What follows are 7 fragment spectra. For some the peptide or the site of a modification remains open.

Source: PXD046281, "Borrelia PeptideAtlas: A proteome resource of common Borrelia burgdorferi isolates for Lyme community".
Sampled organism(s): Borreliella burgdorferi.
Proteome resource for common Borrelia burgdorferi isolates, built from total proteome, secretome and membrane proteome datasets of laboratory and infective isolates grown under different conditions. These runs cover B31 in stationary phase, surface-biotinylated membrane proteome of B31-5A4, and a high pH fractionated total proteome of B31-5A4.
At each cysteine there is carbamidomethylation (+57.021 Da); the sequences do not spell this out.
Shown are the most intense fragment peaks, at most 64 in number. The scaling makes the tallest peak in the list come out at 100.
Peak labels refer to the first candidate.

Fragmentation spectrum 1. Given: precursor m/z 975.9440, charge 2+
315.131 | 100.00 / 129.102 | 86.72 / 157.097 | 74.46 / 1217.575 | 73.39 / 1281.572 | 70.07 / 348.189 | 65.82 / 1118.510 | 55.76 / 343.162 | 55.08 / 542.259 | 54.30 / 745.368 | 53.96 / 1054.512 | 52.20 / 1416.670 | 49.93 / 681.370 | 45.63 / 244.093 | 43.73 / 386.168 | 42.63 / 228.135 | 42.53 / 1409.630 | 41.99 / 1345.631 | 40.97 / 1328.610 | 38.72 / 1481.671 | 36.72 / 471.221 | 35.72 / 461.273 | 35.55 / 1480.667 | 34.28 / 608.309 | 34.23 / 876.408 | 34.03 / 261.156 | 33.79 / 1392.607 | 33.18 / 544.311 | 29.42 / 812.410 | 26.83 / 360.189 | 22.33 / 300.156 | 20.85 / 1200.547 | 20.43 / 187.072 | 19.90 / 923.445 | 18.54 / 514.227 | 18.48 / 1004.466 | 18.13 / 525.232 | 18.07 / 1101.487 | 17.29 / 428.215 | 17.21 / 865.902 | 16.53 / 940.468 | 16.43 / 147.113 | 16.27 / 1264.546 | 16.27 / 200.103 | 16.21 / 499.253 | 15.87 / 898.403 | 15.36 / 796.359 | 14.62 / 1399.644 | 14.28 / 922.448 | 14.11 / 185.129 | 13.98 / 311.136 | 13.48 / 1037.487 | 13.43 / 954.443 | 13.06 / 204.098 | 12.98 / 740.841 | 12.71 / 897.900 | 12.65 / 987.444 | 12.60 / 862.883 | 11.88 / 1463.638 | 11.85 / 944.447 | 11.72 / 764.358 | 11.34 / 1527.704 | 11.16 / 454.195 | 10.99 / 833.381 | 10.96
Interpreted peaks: 147.113 [y1 +K] | 261.156 [y2 +N] | 348.189 [y3 +S] | 461.273 [y4 +L] | 608.309 [y5 +M[Oxidation]] | 745.368 [y6 +H] | 876.408 [y7 +M] | 1004.466 [y8 +Q] | 1118.510 [y9 +N] | 1281.572 [y10 +Y] | 1409.630 [y11 +Q] | 1480.667 [y12 +A] | 740.841 [y12++] | 862.883 [y14++ +DQ[Deamidated]] | 898.403 [y15++ +A] | 833.381 [b7] | 129.102 [y1-H2O] | 544.311 [y5-CH4SO] | 681.370 [y6-CH4SO] | 812.410 [y7-CH4SO] | 940.468 [y8-CH4SO] | 987.444 [y8-NH3] | 1054.512 [y9-CH4SO] | 1101.487 [y9-NH3] | 1217.575 [y10-CH4SO] | 1264.546 [y10-NH3] | 1345.631 [y11-CH4SO] | 1392.607 [y11-NH3] | 1416.670 [y12-CH4SO] | 1463.638 [y12-NH3] | 796.359 [y13-H2O++] | 1481.671 [y12 M+1]
First choice: [Acetyl]-IADQ[Deamidated]AQYNQMHM[Oxidation]LSNK (prob. 0.90)
Neutral mass: 1949.873 Da; Order taken from the database: D3-Q4

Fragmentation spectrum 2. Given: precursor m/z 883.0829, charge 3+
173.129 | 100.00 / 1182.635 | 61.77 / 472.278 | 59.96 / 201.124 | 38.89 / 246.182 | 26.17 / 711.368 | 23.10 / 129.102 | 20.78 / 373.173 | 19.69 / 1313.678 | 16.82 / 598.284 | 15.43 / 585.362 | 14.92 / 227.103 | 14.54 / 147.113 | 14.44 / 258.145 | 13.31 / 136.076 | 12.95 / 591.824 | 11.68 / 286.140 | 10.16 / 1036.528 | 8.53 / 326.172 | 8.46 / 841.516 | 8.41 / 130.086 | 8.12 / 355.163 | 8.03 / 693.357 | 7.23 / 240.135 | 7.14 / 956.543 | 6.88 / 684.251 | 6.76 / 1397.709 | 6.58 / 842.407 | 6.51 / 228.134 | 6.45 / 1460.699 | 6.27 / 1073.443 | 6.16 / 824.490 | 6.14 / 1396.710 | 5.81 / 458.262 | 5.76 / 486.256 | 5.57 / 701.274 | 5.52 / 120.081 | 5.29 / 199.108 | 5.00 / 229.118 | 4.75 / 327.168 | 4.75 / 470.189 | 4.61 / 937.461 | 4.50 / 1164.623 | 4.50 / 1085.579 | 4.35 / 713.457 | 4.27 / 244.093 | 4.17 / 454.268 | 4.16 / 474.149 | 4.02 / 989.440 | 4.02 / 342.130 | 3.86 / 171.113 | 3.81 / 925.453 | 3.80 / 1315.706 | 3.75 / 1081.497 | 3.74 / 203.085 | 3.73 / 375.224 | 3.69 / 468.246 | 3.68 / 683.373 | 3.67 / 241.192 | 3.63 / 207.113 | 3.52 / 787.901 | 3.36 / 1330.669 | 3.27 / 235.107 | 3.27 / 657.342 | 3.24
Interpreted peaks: 147.113 [y1 +K] | 246.182 [y2 +V] | 375.224 [y3 +E] | 472.278 [y4 +P] | 585.362 [y5 +L] | 713.457 [y6 +K] | 841.516 [y7 +Q] | 956.543 [y8 +D] | 1085.579 [y9 +E] | 1182.635 [y10 +P] | 591.824 [y10++] | 1313.678 [y11 +M] | 657.342 [y11++] | 201.124 [b2 +SL] | 258.145 [b3 +G] | 373.173 [b4 +D] | 486.256 [b5 +L] | 1073.443 [b10] | 129.102 [y1-H2O] | 130.086 [y1-NH3] | 454.268 [y4-H2O] | 824.490 [y7-NH3] | 1164.623 [y10-H2O] | 1396.710 [y12-CH4SO] | 240.135 [b3-H2O] | 355.163 [b4-H2O] | 468.246 [b5-H2O] | 173.129 [a2] | 458.262 [a5] | 171.113 [internal-LG] | 199.108 [internal-PE-CO] | 227.103 [internal-PE] | 228.134 [internal-LN] | 229.118 [internal-DL] | 244.093 [internal-DQ] | 286.140 [internal-LGD] | 326.172 [internal-PEV] | 342.130 [internal-PED] | 470.189 [internal-PEDQ] | 474.149 [internal-NDEN[Deamidated]] | 598.284 [internal-PEDQK] | 711.368 [internal-PEDQKL] | 1397.709 [y12-CH4SO M+1]
First choice: SLGDLNNDEN[Deamidated]LM[Oxidation]MPEDQKLPEVK isolated at M+1 (prob. 0.55); else SLGDLN[Deamidated]NDENLM[Oxidation]MPEDQKLPEVK isolated at M+1 (prob. 0.35)
Neutral mass: 2646.227 Da (M+1 peak)

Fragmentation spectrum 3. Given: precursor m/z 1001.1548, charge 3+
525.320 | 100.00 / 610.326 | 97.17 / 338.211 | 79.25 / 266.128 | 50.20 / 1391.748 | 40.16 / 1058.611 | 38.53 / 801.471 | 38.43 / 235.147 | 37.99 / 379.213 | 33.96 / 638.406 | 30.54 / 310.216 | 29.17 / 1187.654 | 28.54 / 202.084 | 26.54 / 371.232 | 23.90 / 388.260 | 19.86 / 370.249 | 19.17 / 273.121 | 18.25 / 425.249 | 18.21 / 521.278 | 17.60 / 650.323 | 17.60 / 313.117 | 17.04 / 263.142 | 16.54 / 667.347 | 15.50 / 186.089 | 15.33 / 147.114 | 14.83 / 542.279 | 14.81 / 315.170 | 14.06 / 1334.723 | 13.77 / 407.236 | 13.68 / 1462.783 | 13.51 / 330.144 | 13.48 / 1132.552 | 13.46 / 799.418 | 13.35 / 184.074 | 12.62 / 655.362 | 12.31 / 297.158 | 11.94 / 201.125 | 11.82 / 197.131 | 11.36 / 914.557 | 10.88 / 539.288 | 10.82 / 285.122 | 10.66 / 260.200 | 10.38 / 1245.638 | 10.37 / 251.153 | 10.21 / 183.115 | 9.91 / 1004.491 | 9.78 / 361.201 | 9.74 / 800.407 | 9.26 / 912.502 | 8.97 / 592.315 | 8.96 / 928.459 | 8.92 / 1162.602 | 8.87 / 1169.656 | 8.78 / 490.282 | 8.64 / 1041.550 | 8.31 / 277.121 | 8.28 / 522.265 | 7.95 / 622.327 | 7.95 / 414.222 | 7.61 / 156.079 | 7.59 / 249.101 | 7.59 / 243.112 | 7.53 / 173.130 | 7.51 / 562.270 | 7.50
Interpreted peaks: no ion series assigned
First choice: no reliable match
Neutral mass: 3000.443 Da

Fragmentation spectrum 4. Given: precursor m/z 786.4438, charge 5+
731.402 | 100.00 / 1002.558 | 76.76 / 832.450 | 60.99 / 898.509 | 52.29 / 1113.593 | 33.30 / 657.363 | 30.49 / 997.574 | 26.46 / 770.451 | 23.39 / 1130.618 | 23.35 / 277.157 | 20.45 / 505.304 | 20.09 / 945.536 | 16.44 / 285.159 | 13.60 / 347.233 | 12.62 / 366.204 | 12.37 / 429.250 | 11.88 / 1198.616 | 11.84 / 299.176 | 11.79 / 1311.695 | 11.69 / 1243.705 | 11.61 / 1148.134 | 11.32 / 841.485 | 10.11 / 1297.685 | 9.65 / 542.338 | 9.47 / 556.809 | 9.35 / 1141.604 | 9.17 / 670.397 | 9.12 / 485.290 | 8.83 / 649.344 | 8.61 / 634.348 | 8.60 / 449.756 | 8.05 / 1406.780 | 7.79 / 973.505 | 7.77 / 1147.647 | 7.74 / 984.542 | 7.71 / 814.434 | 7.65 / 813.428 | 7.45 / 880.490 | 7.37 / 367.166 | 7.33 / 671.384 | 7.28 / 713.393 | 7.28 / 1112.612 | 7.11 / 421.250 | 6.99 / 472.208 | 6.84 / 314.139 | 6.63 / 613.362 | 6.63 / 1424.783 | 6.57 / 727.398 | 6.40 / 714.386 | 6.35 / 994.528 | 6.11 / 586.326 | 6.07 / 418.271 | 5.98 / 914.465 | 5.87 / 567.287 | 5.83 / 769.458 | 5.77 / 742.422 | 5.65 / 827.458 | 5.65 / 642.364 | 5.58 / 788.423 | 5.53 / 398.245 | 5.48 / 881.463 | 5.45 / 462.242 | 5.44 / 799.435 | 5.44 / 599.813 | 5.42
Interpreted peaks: no ion series assigned
First choice: no reliable match
Neutral mass: 3927.183 Da

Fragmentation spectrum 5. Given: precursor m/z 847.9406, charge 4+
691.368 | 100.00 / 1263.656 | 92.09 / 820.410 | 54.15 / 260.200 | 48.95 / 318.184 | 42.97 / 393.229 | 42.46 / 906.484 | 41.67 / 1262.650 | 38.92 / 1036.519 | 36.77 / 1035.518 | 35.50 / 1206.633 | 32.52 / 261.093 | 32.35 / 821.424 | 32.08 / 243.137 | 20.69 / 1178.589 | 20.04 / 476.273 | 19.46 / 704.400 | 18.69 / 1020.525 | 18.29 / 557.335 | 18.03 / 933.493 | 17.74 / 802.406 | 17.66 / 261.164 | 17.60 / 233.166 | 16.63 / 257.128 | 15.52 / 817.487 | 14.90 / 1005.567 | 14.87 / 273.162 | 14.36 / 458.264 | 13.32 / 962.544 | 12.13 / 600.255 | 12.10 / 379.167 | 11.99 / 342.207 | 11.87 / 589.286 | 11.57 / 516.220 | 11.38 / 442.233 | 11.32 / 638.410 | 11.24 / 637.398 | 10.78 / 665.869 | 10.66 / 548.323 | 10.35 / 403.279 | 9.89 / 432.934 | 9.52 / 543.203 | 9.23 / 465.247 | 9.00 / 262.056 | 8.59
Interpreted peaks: no ion series assigned
First choice: no peptide assigned
Neutral mass: 3387.733 Da

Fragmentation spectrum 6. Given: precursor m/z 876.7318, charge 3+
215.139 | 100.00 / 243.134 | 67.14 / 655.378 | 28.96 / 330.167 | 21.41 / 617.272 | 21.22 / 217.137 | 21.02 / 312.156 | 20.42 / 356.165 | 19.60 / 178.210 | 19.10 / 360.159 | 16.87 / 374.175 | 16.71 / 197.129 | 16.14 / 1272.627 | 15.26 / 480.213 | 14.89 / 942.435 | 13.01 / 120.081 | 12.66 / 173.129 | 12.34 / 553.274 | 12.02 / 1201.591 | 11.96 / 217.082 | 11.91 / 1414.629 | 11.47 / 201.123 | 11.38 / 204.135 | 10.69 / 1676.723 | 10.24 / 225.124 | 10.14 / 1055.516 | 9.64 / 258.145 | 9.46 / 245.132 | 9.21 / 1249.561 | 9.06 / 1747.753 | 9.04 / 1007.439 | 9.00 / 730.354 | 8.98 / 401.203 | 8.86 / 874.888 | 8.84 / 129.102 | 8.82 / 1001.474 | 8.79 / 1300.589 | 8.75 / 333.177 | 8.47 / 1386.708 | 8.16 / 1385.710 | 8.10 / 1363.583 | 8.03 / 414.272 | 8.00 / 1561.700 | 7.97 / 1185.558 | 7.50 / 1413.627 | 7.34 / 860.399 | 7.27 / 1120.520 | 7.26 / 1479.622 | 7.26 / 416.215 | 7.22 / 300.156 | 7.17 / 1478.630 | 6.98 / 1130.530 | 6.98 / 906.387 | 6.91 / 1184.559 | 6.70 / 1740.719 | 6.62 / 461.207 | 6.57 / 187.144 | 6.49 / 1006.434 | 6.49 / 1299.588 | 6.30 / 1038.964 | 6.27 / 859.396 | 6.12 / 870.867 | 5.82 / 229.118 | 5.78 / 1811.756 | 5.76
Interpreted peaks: 204.135 [y2 +GK] | 333.177 [y3 +E] | 480.213 [y4 +M[Oxidation]] | 617.272 [y5 +H] | 730.354 [y6 +L] | 859.396 [y7 +E] | 1006.434 [y8 +M[Oxidation]] | 1363.583 [y11 +DEL] | 1478.630 [y12 +N[Deamidated]] | 1740.719 [y14 +DF] | 870.867 [y14++] | 1811.756 [y15 +A] | 906.387 [y15++] | 1249.561 [y21++] | 243.134 [b2 +EI] | 374.175 [b3 +M] | 129.102 [y1-H2O] | 416.215 [y4-CH4SO] | 553.274 [y5-CH4SO] | 942.435 [y8-CH4SO] | 1055.516 [y9-CH4SO] | 1184.559 [y10-CH4SO] | 1299.588 [y11-CH4SO] | 1414.629 [y12-CH4SO] | 1561.700 [y13-CH4SO] | 1676.723 [y14-CH4SO] | 1747.753 [y15-CH4SO] | 225.124 [b2-H2O] | 356.165 [b3-H2O] | 215.139 [a2] | 201.123 [internal-LD-CO] | 217.082 [internal-DT] | 217.137 [internal-IM-CO] | 229.118 [internal-LD] | 245.132 [internal-IM] | 300.156 [internal-LAD] | 312.156 [internal-LDT-H2O] | 330.167 [internal-LDT] | 360.159 [internal-MLD] | 401.203 [internal-DTLA] | 461.207 [internal-MLDT] | 120.081 [immonium F] | 860.399 [y7 M+1] | 1007.439 [y8 M+1] | 1185.558 [y10-CH4SO M+1] | 1300.589 [y11-CH4SO M+1] | 1479.622 [y12 M+1]
First choice: EIMLDTLADFN[Deamidated]DELM[Oxidation]ELHM[Oxidation]EGK isolated at M+1 (prob. 0.85); else EIMLDTLADFNDELM[Oxidation]ELHM[Oxidation]EGK isolated at M+2 (prob. 0.05)
Neutral mass: 2627.174 Da (M+1 peak); Order taken from the database: L4-L7, D9-F10, D12-L14, G21-K22

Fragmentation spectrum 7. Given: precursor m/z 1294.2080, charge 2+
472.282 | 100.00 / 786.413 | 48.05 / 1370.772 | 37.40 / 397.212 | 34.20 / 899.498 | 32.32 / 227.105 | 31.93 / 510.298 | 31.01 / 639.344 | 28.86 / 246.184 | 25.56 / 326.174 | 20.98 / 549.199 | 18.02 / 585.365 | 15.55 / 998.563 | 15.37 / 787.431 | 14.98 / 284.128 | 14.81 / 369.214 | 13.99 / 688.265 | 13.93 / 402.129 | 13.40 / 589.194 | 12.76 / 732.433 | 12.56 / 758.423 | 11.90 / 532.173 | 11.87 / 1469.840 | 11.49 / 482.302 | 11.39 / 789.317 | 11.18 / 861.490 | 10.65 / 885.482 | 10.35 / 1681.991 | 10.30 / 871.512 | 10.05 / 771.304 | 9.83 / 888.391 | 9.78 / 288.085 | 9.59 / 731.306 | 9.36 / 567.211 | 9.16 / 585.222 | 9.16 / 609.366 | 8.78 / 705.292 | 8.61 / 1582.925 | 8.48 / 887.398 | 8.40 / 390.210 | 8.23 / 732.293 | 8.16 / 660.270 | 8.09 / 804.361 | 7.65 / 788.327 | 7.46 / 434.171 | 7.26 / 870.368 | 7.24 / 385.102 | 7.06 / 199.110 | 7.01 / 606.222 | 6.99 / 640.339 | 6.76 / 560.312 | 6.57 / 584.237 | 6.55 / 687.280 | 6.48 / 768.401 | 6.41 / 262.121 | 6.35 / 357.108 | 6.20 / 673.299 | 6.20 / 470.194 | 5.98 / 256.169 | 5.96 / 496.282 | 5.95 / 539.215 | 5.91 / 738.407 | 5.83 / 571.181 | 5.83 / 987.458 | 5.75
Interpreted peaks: no ion series assigned
First choice: unknown
Neutral mass: 2586.401 Da